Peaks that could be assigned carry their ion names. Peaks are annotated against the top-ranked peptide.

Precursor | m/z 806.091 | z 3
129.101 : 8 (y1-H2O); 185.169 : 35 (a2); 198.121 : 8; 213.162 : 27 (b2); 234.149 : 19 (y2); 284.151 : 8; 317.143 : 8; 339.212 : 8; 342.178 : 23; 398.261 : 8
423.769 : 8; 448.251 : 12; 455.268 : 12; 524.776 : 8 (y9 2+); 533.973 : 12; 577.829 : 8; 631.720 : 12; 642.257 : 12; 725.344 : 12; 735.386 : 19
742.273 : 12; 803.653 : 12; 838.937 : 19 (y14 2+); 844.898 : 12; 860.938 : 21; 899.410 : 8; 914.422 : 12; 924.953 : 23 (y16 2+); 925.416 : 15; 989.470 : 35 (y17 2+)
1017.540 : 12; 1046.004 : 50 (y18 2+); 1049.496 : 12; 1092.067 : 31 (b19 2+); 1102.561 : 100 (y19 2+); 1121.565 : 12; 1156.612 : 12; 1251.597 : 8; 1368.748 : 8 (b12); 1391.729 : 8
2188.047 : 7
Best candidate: LVIIEGDLERTEERAELSESK
Confidence in the match: 0.90
Mods: none
Molecular formula: C102H174N28O39
Calculated mass: 2415.2493 Da
Intensity explained: 53%
Cleavages seen: 7 of 20
Source protein: Tropomyosin 1 (tpm1, A0A8C4GV97)
Protein positions: 174-194
Taxon: Dicentrarchus labrax
Stretches of unproven order: L1-V2, G6-D7, L8-E12, E13-E19, S20-K21

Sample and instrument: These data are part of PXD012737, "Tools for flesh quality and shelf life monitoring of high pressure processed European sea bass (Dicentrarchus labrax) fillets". The specimen is from Dicentrarchus labrax. The study tests how high pressure processing (600 MPa, 25 °C, 5 min) affects the quality and shelf life of European sea bass fillets stored at 2 °C, compared with unprocessed control fillets. Label-free SWATH-MS proteomics was run on pooled myofibrillar and sarcoplasmic protein extracts from control and processed fillets after short-term and long-term storage. Sample details: run type: pooled QC. Proteins were cut into peptides with trypsin. MS/MS acquired on TripleTOF 5600.